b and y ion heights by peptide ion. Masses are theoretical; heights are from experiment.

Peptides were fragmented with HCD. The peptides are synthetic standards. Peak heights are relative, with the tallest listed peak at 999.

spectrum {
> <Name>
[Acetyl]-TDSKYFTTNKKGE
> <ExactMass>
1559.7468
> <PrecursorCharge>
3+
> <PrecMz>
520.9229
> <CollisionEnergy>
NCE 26
MZ  Height  Annotation
1087.542  50  y(9)
924.479  60  y(8)
885.399  30  b(7)
784.351  120  b(6)
777.410  150  y(7)
709.352  999  y(12) 2+
707.354  60  b(12) 2+
678.843  50  b(11) 2+
676.362  280  y(6)
651.838  430  y(11) 2+
637.283  170  b(5)
608.322  170  y(10) 2+
575.315  240  y(5)
544.275  240  y(9) 2+
474.219  40  b(4)
462.743  50  y(8) 2+
461.272  100  y(4)
443.203  20  b(7) 2+
389.209  130  y(7) 2+
346.124  30  b(3)
338.685  140  y(6) 2+
333.177  140  y(3)
288.161  60  y(5) 2+
259.092  20  b(2)
205.082  60  y(2)
148.060  50  y(1)
}

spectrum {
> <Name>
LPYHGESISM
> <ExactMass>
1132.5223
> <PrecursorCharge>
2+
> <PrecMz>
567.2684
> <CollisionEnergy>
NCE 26
MZ  Height  Annotation
1020.445  70  y(9)
984.479  310  b(9)
923.393  20  y(8)
897.446  649  b(8)
784.362  210  b(7)
760.329  10  y(7)
697.330  70  b(6)
511.266  40  b(4)
510.726  70  y(9) 2+
492.743  210  b(9) 2+
449.227  50  b(8) 2+
437.206  10  y(4)
392.685  30  b(7) 2+
350.174  10  y(3)
237.090  999  y(2)
211.144  10  b(2)
150.058  420  y(1)
}

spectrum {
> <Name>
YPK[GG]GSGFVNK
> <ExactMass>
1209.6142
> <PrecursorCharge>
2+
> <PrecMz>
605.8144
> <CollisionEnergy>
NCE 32
MZ  Height  Annotation
1064.516  50  b(9)
1047.558  90  y(9)
950.505  370  y(8)
851.405  200  b(7)
708.367  330  y(7)
704.336  30  b(6)
651.346  50  y(6)
647.315  30  b(5)
564.314  30  y(5)
560.283  30  b(4)
524.283  999  y(9) 2+
507.293  20  y(4)
503.261  270  b(3)
475.756  80  y(8) 2+
360.224  60  y(3)
261.156  390  y(2)
261.123  40  b(2)
147.113  160  y(1)
}

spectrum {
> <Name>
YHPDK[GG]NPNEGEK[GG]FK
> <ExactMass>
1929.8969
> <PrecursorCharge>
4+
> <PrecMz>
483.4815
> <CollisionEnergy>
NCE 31
MZ  Height  Annotation
1062.521  20  y(8)
966.443  40  b(7)
965.469  60  y(7)
869.390  60  b(6)
851.426  120  y(6)
755.347  80  b(5)
722.383  260  y(5)
665.362  160  y(4)
605.268  20  b(9) 2+
588.786  10  y(9) 2+
546.582  10  b(12) 3+
540.747  30  b(8) 2+
536.319  210  y(3)
531.764  300  y(8) 2+
513.209  40  b(4)
483.725  30  b(7) 2+
483.238  90  y(7) 2+
435.199  80  b(6) 2+
378.177  40  b(5) 2+
361.695  10  y(5) 2+
354.845  10  y(8) 3+
333.184  20  y(4) 2+
301.130  999  b(2)
294.181  200  y(2)
268.663  10  y(3) 2+
147.113  130  y(1)
}

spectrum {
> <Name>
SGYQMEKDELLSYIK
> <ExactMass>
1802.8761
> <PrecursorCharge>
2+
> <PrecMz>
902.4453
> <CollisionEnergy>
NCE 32
MZ  Height  Annotation
1657.778  27  b(14)
1544.694  107  b(13)
1496.766  80  y(12)
1381.630  146  b(12)
1368.708  453  y(11)
1294.598  160  b(11)
1237.667  466  y(10)
1181.514  400  b(10)
1108.625  413  y(9)
1068.430  346  b(9)
980.530  426  y(8)
939.388  200  b(8)
865.503  186  y(7)
858.929  80  y(14) 2+
830.419  133  y(13) 2+
829.393  27  b(14) 2+
824.361  53  b(7)
748.887  173  y(12) 2+
736.460  186  y(6)
696.266  213  b(6)
691.319  107  b(12) 2+
684.858  93  y(11) 2+
647.803  67  b(11) 2+
623.376  333  y(5)
619.337  27  y(10) 2+
591.261  146  b(10) 2+
567.223  186  b(5)
554.816  53  y(9) 2+
534.719  93  b(9) 2+
510.292  746  y(4)
436.183  573  b(4)
423.260  373  y(3)
308.124  613  b(3)
260.197  919  y(2)
147.113  999  y(1)
145.061  40  b(2)
}

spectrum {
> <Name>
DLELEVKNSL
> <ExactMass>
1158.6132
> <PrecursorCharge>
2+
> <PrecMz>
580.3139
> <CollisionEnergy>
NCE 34
MZ  Height  Annotation
941.494  26  b(8)
931.509  102  y(8)
802.467  205  y(7)
689.383  230  y(6)
600.288  77  b(5)
560.340  307  y(5)
471.245  179  b(4)
461.272  512  y(4)
358.161  615  b(3)
333.177  77  y(3)
229.118  999  b(2)
219.134  128  y(2)
132.102  154  y(1)
}

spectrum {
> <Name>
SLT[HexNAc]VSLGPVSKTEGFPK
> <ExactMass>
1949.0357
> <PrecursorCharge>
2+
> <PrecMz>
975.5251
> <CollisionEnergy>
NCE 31
MZ  Height  Annotation
1445.800  90  y(14)
1346.731  480  y(13)
1259.699  250  y(12)
1146.615  999  y(11)
1089.594  480  y(10)
893.473  140  y(8)
806.441  40  y(7)
723.404  160  y(14) 2+
678.346  40  y(6)
673.869  230  y(13) 2+
630.353  90  y(12) 2+
577.298  30  y(5)
573.811  40  y(11) 2+
448.255  100  y(4)
244.166  480  y(2)
201.123  130  b(2)
}

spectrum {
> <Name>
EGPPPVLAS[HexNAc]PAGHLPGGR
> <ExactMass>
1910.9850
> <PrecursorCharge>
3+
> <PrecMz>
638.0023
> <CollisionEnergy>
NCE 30
MZ  Height  Annotation
861.469  719  y(9)
814.941  539  y(15) 2+
693.379  100  y(7)
499.299  290  y(5)
431.238  290  y(9) 2+
386.215  999  y(4)
381.177  100  b(4)
284.124  130  b(3)
187.071  260  b(2)
175.119  50  y(1)
}

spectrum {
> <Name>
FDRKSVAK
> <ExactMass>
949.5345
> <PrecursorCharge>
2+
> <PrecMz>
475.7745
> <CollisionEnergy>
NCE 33
MZ  Height  Annotation
804.436  999  b(7)
803.473  70  y(7)
733.399  579  b(6)
634.331  250  b(5)
547.299  140  b(4)
532.345  60  y(5)
419.204  130  b(3)
404.250  80  y(4)
402.722  120  b(7) 2+
402.240  50  y(7) 2+
367.203  130  b(6) 2+
344.727  310  y(6) 2+
317.669  50  b(5) 2+
317.218  50  y(3)
263.103  40  b(2)
218.150  619  y(2)
147.113  919  y(1)
}

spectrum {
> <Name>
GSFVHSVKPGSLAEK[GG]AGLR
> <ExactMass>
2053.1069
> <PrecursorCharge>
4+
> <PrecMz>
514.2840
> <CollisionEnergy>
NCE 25
MZ  Height  Annotation
858.479  50  y(7)
842.452  60  b(8)
819.934  40  b(15) 2+
787.442  100  y(6)
763.936  70  y(14) 2+
714.357  170  b(7)
698.865  420  b(14) 2+
670.886  40  y(12) 2+
666.369  80  y(18) 3+
658.399  140  y(5)
637.358  370  y(17) 3+
634.343  350  b(13) 2+
606.838  320  y(11) 2+
598.825  290  b(12) 2+
588.336  180  y(16) 3+
570.637  250  b(16) 3+
555.313  330  y(15) 3+
546.958  380  b(15) 3+
542.283  140  b(11) 2+
509.626  60  y(14) 3+
429.743  60  y(7) 2+
421.730  40  b(8) 2+
416.262  999  y(4)
404.895  120  y(11) 3+
394.225  90  y(6) 2+
391.198  30  b(4)
345.224  729  y(3)
329.703  270  y(5) 2+
292.129  60  b(3)
288.203  70  y(2)
175.119  90  y(1)
145.061  80  b(2)
}

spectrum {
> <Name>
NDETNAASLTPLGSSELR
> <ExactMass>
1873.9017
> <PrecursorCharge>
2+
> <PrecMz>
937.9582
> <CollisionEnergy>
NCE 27
MZ  Height  Annotation
1516.797  80  y(15)
1415.749  150  y(14)
1301.706  170  y(13)
1230.669  460  y(12)
1159.632  619  y(11)
1072.600  240  y(10)
1017.448  70  b(10)
959.516  589  y(9)
916.401  30  b(9)
858.468  999  y(8)
803.317  30  b(8)
761.415  20  y(7)
716.285  90  b(7)
648.331  130  y(6)
645.247  180  b(6)
591.310  30  y(5)
574.210  40  b(5)
504.278  40  y(4)
460.167  80  b(4)
417.246  10  y(3)
359.120  100  b(3)
288.203  40  y(2)
230.077  100  b(2)
175.119  30  y(1)
}

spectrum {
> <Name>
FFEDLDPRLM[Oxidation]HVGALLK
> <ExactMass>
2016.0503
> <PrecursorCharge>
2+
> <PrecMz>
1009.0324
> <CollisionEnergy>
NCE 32
MZ  Height  Annotation
1417.657  50  b(11)
1280.598  60  b(10)
1250.740  270  y(11)
1133.563  50  b(9)
935.980  80  b(16) 2+
879.438  250  b(15) 2+
822.896  410  b(14) 2+
787.377  240  b(13) 2+
767.325  350  b(6)
758.866  70  b(12) 2+
737.467  50  y(7)
709.332  130  b(11) 2+
652.298  110  b(5)
625.874  999  y(11) 2+
600.408  120  y(6)
539.214  180  b(4)
501.340  260  y(5)
444.318  50  y(4)
424.187  110  b(3)
373.281  110  y(3)
295.144  240  b(2)
260.197  180  y(2)
147.113  170  y(1)
}

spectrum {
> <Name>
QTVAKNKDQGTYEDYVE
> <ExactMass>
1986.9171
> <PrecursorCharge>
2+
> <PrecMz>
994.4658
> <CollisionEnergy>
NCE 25
MZ  Height  Annotation
1588.713  100  y(13)
1171.607  100  b(11)
1103.453  100  y(9)
1013.537  100  b(9)
930.437  100  y(16) 2+
920.939  999  b(16) 2+
885.479  200  b(8)
871.405  699  b(15) 2+
789.873  699  b(14) 2+
732.360  200  b(13) 2+
247.129  100  y(2)
230.114  200  b(2)
}